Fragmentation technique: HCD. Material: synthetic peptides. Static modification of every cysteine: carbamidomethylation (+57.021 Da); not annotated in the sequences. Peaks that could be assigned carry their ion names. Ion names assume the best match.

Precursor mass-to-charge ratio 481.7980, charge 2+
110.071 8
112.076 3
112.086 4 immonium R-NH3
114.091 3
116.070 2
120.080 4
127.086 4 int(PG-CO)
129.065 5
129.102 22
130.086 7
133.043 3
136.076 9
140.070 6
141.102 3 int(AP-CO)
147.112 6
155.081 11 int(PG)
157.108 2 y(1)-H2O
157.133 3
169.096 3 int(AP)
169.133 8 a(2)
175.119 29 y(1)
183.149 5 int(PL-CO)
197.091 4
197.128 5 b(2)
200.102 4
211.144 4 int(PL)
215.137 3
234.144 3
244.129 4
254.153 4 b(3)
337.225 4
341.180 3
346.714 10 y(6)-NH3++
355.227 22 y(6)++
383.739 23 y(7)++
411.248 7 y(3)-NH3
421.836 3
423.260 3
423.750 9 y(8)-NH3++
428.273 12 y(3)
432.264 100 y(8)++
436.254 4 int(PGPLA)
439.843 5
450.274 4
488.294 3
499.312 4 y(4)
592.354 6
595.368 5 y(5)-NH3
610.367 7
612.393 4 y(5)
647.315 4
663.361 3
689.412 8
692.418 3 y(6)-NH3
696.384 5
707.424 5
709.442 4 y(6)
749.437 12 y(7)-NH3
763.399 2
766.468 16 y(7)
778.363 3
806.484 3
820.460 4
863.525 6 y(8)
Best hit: VPGPLAPRR
Reliability: almost certain, 99%
Mods: none | Molecular formula: C43H75N15O10 | Precursor error: -0.7 ppm | Explained intensity: 65% | Measured neutral mass: 961.581 Da